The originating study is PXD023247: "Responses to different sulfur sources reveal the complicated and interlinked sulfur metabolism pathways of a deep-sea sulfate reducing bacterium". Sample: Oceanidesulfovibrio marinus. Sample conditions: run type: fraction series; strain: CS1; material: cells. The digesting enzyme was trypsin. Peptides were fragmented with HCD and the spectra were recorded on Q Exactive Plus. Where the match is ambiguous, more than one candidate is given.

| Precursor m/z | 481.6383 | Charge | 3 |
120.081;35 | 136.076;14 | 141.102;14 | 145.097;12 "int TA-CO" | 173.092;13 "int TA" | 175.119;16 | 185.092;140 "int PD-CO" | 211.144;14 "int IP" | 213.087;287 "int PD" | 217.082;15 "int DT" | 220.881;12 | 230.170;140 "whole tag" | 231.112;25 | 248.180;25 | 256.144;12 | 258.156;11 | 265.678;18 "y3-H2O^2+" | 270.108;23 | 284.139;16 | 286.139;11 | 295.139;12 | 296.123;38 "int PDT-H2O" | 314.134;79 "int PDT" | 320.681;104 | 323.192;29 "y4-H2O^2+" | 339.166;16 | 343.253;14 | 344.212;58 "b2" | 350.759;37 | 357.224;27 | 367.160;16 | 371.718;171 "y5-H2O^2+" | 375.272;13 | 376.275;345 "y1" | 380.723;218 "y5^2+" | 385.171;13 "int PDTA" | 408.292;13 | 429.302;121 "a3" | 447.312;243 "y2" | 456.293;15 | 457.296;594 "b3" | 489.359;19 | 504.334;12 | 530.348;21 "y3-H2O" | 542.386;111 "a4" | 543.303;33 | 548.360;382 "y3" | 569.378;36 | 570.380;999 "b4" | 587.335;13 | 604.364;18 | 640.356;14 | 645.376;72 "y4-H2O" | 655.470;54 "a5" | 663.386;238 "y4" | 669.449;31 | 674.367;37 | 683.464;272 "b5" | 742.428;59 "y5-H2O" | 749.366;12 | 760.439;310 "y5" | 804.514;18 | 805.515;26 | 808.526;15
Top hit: [TMT6plex]-GGIIIPDTAK[TMT6plex]
Assignment confidence: high, 99%
Other contenders: none
Mods: a TMT 6/10/11-plex tag on the N-terminus and a TMT 6/10/11-plex tag on K10 | Theoretical neutral mass: 1441.8910 Da | Precursor mass error: +1.4 ppm | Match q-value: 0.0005 | Organism: Oceanidesulfovibrio marinus | Neutral mass: 1441.893 Da | Residues whose order the peaks leave open: G1-G2